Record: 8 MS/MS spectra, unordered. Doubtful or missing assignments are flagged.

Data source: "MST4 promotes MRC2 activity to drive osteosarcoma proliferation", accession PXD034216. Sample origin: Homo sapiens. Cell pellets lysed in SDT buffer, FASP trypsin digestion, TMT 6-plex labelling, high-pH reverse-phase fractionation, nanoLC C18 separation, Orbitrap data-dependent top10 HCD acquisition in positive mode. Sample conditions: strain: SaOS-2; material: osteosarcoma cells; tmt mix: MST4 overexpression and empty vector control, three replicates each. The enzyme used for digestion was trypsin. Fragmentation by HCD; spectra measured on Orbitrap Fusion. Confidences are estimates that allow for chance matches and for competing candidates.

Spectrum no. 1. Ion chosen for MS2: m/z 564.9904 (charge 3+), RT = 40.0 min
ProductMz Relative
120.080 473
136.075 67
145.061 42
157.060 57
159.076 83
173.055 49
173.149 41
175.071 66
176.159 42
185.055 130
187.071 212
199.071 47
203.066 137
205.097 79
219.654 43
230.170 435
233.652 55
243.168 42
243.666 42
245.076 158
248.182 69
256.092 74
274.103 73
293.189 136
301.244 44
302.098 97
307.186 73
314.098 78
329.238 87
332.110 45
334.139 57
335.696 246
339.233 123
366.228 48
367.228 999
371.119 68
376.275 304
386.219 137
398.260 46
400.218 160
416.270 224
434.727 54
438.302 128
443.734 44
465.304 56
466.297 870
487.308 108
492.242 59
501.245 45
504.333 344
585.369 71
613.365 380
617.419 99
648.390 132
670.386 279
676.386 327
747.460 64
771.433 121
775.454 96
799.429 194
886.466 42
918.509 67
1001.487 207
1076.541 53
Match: (tmt)-VSPYVN(deam)GEIQK(tmt)
Match probability: 95%
Explained intensity: 27%
Fragment matches: 376.275 y1 | 504.333 y2 | 617.419 y3 | 918.509 y6 | 329.238 b1 | 416.270 b2 | 676.386 b4 | 775.454 b5 | 1076.541 b8 | 487.308 y2-NH3 | 398.260 b2-H2O | 301.244 a1 | 648.390 a4 | 747.460 a5 | 136.075 imm Y | 230.170 tag ion

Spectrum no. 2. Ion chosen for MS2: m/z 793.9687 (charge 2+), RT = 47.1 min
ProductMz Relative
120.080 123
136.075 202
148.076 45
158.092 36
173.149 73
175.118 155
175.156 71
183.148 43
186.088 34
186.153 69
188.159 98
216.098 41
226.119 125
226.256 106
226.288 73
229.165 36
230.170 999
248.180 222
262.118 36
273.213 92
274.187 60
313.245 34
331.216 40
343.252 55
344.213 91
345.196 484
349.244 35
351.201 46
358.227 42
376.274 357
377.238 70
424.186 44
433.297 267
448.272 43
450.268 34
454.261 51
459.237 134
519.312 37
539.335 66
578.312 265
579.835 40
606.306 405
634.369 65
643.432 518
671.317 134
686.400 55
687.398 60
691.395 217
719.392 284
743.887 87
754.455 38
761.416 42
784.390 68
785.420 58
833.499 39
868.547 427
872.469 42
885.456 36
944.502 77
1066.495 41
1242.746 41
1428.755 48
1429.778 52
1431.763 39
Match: (tmt)-N(deam)NFIPQPIGK(tmt)
Match probability: 95%
Explained intensity: 61%
Fragment matches: 376.274 y1 | 433.297 y2 | 643.432 y4 | 868.547 y6 | 1242.746 y9 | 345.196 b1 | 459.237 b2 | 606.306 b3 | 719.392 b4 | 944.502 b6 | 578.312 a3 | 691.395 a4 | 226.119 internal PQ | 262.118 internal NF | 120.080 imm F | 230.170 tag ion

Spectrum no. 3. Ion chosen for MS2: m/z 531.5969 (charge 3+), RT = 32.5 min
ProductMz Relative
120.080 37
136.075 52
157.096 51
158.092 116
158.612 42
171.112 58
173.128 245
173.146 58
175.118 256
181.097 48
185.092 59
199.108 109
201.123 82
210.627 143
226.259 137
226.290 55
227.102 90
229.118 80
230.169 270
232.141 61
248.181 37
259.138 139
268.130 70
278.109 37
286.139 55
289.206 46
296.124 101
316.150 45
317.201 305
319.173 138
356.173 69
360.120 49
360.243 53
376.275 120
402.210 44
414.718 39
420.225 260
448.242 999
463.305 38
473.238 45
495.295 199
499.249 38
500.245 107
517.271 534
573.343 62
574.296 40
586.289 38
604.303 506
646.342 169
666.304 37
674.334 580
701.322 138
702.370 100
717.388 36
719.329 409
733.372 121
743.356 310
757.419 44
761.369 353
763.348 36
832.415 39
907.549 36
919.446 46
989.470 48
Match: (tmt)-SMPESLDSPTSGR
Match probability: 99%
Explained intensity: 77%
Fragment matches: 175.118 y1 | 232.141 y2 | 319.173 y3 | 517.271 y5 | 259.138 y5^2 | 604.303 y6 | 719.329 y7 | 832.415 y8 | 919.446 y9 | 317.201 b1 | 448.242 b2 | 674.334 b4 | 761.369 b5 | 989.470 b7 | 158.092 y1-NH3 | 402.210 y4-H2O | 500.245 y5-NH3 | 586.289 y6-H2O | 701.322 y7-H2O | 743.356 b5-H2O | 289.206 a1 | 646.342 a4 | 733.372 a5 | 157.096 internal SP-CO | 171.112 internal PT-CO | 173.128 internal SL-CO | 181.097 internal PT-H2O | 185.092 internal SP | 199.108 internal PT | 201.123 internal SL | 227.102 internal PE | 229.118 internal LD | 268.130 internal SPT-H2O | 286.139 internal SPT | 316.150 internal SLD | 230.169 tag ion

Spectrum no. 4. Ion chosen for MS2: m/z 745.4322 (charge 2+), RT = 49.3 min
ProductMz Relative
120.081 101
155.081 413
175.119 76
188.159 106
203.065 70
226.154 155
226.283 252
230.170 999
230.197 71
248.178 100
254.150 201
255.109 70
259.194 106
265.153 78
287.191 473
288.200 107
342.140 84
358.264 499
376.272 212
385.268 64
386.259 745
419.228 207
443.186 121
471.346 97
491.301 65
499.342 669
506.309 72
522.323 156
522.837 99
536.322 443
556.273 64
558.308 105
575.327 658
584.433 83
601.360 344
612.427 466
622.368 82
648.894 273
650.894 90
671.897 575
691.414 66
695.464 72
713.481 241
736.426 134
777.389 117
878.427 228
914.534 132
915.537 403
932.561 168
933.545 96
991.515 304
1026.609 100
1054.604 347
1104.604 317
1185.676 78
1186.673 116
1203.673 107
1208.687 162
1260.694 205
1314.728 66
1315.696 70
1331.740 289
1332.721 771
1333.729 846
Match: (tmt)-GVILTSDRPGVF
Match probability: 99%
Explained intensity: 59% | Termini: one end was not made by the enzyme
Fragment matches: 265.153 y2 | 419.228 y4 | 575.327 y5 | 777.389 y7 | 878.427 y8 | 991.515 y9 | 1104.604 y10 | 1203.673 y11 | 287.191 b1 | 386.259 b2 | 499.342 b3 | 612.427 b4 | 713.481 b5 | 915.537 b7 | 536.322 b8^2 | 558.308 y5-NH3 | 1185.676 y11-H2O | 695.464 b5-H2O | 1054.604 b8-NH3 | 1208.687 b10-NH3 | 259.194 a1 | 358.264 a2 | 471.346 a3 | 584.433 a4 | 736.426 prec-H2O^2 | 155.081 internal PG | 203.065 internal SD | 254.150 internal PGV | 120.081 imm F | 230.170 tag ion

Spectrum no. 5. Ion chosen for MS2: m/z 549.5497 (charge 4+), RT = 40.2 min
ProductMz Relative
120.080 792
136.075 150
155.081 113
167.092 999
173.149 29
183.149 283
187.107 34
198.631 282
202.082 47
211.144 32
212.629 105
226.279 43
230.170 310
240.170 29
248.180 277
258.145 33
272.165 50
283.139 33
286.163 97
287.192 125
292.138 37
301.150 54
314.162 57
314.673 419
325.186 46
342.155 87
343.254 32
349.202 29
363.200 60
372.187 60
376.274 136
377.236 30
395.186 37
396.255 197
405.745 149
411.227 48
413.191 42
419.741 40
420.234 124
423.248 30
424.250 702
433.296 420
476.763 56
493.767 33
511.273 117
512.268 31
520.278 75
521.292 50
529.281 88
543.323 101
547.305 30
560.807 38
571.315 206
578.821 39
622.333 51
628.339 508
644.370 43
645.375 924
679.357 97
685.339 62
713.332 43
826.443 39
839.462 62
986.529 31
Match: (tmt)-GHFGPINSVAFH(cam)PDGK(tmt)
Match probability: 75%
Fragment matches: 376.274 y1 | 433.296 y2 | 645.375 y4 | 839.462 y5 | 420.234 y5^2 | 986.529 y6 | 493.767 y6^2 | 529.281 y7^2 | 578.821 y8^2 | 622.333 y9^2 | 679.357 y10^2 | 287.192 b1 | 424.250 b2 | 212.629 b2^2 | 571.315 b3 | 286.163 b3^2 | 628.339 b4 | 314.673 b4^2 | 363.200 b5^2 | 419.741 b6^2 | 476.763 b7^2 | 520.278 b8^2 | 411.227 y5-H2O^2 | 511.273 b8-H2O^2 | 560.807 b9-H2O^2 | 396.255 a2 | 543.323 a3 | 155.081 internal GP | 183.149 internal PI-CO | 187.107 internal SV | 202.082 internal NS | 211.144 internal PI | 258.145 internal SVA | 283.139 internal NSV-H2O | 292.138 internal H(cam)P | 301.150 internal NSV | 314.162 internal FH(cam)-CO | 325.186 internal PIN | 342.155 internal FH(cam) | 372.187 internal NSVA | 413.191 internal AFH(cam) | 120.080 imm F | 230.170 tag ion

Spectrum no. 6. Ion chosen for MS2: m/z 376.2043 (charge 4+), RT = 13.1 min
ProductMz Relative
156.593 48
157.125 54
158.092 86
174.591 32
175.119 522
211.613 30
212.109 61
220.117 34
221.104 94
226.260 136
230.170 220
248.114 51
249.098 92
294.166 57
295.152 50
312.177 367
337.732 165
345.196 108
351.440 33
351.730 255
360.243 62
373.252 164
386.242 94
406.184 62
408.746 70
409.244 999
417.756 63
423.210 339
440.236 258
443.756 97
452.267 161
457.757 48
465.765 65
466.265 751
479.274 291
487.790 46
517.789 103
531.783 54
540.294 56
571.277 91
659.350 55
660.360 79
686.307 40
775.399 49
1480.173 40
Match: (tmt)-DK(tmt)NN(deam)MQHR
Match probability: 70%
Next best: (tmt)-DK(tmt)N(deam)NMQHR (prob. 25%)
Fragment matches under the best match: 175.119 y1 | 312.177 y2 | 156.593 y2^2 | 440.236 y3 | 571.277 y4 | 686.307 y5 | 345.196 b1 | 351.730 b2^2 | 408.746 b3^2 | 466.265 b4^2 | 531.783 b5^2 | 158.092 y1-NH3 | 294.166 y2-H2O | 295.152 y2-NH3 | 423.210 y3-NH3 | 212.109 y3-NH3^2 | 457.757 b4-NH3^2 | 230.170 tag ion

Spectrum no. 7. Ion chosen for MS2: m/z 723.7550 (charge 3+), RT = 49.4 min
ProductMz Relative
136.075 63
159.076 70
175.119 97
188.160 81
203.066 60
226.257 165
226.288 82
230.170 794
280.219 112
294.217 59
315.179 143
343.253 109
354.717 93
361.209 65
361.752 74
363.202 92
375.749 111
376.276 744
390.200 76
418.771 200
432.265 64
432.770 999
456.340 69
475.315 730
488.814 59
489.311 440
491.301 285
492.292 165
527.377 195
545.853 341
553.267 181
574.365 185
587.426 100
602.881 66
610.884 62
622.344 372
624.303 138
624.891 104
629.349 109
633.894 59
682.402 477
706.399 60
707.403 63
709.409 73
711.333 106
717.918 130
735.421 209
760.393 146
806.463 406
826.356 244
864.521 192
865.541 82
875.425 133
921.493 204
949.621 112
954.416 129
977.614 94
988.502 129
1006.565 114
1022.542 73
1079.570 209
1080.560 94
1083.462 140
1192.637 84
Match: (tmt)-K(tmt)YNILGTN(deam)AIMDK(tmt)
Match probability: 99%
Explained intensity: 59%
Fragment matches: 376.276 y1 | 491.301 y2 | 622.344 y3 | 735.421 y4 | 806.463 y5 | 921.493 y6 | 1022.542 y7 | 1079.570 y8 | 1192.637 y9 | 587.426 b1 | 294.217 b1^2 | 375.749 b2^2 | 864.521 b3 | 432.770 b3^2 | 977.614 b4 | 489.311 b4^2 | 545.853 b5^2 | 574.365 b6^2 | 624.891 b7^2 | 682.402 b8^2 | 717.918 b9^2 | 709.409 b9-NH3^2 | 949.621 a4 | 159.076 internal GT | 136.075 imm Y | 230.170 tag ion

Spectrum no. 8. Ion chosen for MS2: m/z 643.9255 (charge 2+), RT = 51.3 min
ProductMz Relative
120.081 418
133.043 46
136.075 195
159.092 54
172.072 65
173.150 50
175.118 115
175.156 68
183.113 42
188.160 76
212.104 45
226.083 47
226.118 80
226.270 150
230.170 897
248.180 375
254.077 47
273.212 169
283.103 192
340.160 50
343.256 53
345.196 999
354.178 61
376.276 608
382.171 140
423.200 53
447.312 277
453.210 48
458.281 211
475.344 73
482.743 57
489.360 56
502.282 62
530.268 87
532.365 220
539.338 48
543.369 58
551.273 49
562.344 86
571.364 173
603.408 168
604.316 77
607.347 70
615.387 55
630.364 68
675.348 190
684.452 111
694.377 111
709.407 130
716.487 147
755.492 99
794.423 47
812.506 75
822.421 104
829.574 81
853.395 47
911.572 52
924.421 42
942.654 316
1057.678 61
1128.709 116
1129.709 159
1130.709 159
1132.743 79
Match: (tmt)-N(deam)LILAGVK(tmt)
Match probability: 99%
Explained intensity: 47%
Fragment matches: 376.276 y1 | 475.344 y2 | 532.365 y3 | 603.408 y4 | 716.487 y5 | 829.574 y6 | 942.654 y7 | 345.196 b1 | 458.281 b2 | 571.364 b3 | 684.452 b4 | 755.492 b5 | 812.506 b6 | 911.572 b7 | 543.369 a3 | 230.170 tag ion